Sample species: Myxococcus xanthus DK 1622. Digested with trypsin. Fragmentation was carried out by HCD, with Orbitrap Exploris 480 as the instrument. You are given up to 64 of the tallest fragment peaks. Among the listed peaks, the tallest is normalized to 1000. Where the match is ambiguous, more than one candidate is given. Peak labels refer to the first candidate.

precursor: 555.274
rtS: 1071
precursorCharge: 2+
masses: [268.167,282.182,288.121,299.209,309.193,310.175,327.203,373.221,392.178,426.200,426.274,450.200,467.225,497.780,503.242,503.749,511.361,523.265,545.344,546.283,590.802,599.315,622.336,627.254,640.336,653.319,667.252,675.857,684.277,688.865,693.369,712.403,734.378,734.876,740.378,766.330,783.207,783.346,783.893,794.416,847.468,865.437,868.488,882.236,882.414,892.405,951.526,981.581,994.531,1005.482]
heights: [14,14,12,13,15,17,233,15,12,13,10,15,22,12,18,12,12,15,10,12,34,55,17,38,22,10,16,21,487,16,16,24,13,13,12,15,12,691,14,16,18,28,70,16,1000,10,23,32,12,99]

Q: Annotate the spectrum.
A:
467.225	y3
627.254	y4
684.277	y5
783.346	y6
392.178	y6^2
882.414	y7
327.203	b3
426.274	b4
450.200	y3-17
667.252	y5-17
309.193	b3-18
310.175	b3-17
299.209	a3

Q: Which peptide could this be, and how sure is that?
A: NIVVGC[+57.0215]YER
Confidence: almost certain

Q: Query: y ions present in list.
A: y3, y4, y5, y6 and y7.

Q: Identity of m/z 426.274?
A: m/z 426.274, ion b4, the first 4 residues (NIVV), charge 1+.

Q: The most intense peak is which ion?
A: The peak at m/z 882.414 is assigned to y7, which represents the last 7 residues (VVGCYER), charge 1+.

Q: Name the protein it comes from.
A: ATP-dependent zinc metalloprotease FtsH (ftsH, Q1D491), residues 552 to 560.